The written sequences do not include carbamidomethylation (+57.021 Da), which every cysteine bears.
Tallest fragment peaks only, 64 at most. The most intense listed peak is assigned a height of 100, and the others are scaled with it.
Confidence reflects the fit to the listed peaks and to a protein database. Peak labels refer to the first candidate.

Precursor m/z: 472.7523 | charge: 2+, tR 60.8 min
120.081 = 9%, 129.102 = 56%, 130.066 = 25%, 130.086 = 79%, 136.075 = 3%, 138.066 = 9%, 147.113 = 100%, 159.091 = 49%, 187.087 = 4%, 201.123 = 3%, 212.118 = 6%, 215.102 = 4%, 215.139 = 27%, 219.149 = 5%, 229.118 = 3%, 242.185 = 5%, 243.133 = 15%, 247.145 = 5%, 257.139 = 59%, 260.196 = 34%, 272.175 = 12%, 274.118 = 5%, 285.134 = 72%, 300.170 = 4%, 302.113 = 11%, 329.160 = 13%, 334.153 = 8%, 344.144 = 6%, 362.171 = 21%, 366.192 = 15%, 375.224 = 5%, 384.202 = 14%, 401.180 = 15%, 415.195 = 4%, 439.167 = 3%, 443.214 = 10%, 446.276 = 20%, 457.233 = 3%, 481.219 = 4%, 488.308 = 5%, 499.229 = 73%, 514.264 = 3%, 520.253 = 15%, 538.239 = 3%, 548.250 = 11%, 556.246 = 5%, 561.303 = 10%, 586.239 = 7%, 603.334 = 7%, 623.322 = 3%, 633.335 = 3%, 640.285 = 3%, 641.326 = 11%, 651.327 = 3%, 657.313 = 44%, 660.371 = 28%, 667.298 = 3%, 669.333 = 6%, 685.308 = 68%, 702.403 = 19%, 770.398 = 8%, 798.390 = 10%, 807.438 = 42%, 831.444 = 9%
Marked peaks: 147.113 y1, 260.196 y2, 446.276 y3, 561.303 y4, 660.371 y5, 807.438 y6, 285.134 b2, 384.202 b3, 499.229 b4, 685.308 b5, 798.390 b6, 129.102 y1-18, 130.086 y1-17, 242.185 y2-18, 366.192 b3-18, 481.219 b4-18, 667.298 b5-18, 334.153 b5-18^2, 257.139 a2, 657.313 a5, 770.398 a6, 215.102 VD internal, 219.149 FV-28 internal, 247.145 FV internal, 272.175 WI-28 internal, 274.118 DW-28 internal, 300.170 WI internal, 302.113 DW internal, 362.171 FVD internal, 401.180 VDW internal, 415.195 DWI internal, 514.264 VDWI internal, 548.250 FVDW internal, 120.081 imm(F), 159.091 imm(W)
Assignment: HFVDWIK (confidence 0.99)
PTMs: none
Chemical formula: C47H65N11O10
Calculated mass: 943.4916 Da
Precursor error: -1.6 ppm
Intensity explained: 79%
Cleavages seen: 6 of 6
Cleavage: one end was not made by the enzyme

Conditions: In terms of species, the sample is from Dicentrarchus labrax. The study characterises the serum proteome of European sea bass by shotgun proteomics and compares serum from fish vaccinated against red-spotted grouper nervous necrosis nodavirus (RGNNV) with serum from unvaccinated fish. Conditions of this sample: material: blood serum. Enzymatic digestion was performed using trypsin. Which instrument? Orbitrap Exploris 480.